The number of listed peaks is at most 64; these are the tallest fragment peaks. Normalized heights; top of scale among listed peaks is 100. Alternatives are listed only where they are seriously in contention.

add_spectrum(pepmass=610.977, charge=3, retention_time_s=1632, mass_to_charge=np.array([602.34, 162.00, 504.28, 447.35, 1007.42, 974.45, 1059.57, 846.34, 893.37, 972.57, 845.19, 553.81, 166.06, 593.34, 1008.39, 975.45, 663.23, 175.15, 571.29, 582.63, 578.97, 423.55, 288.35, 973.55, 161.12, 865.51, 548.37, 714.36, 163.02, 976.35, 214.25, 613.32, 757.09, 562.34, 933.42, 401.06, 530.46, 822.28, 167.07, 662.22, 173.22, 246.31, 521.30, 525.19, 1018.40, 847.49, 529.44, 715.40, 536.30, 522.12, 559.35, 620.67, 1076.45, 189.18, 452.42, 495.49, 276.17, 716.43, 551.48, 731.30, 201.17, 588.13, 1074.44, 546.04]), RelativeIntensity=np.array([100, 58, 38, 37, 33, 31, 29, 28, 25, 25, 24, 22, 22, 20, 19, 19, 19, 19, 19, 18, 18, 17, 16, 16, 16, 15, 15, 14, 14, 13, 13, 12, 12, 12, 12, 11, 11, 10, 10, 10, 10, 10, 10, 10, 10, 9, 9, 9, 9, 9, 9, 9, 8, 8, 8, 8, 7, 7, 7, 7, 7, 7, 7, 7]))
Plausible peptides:
* TSDPDVILC(cam)NSVELIR (90%)
PTMs: carbamidomethylation on C9; Formula: C77H131N21O28S; Calculated monoisotopic mass: 1829.9193 Da; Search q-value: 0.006; Protein: Probable RNA polymerase II nuclear localization protein SLC7A6OS (SLC7A6OS, Q96CW6); Species: Homo sapiens; Order not fixed by the main ion series: D3-V12, E13-L14
Fragment matches: 161.12 is a2; 175.15 is y1; 189.18 is b2; 276.17 is a3; 288.35 is y2; 401.06 is b4 or y3; 530.46 is y4; 822.28 is y14++; 865.51 is y15++

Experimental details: Species in the dataset: Homo sapiens and Human coronavirus OC43. Recorded for this sample: strain: HEK293; material: cells. Enzymatic digestion was performed using trypsin. The peptide ions were fragmented by HCD; the mass spectrometer was Orbitrap Fusion Lumos. Fragment m/z values are accurate only to about 0.5.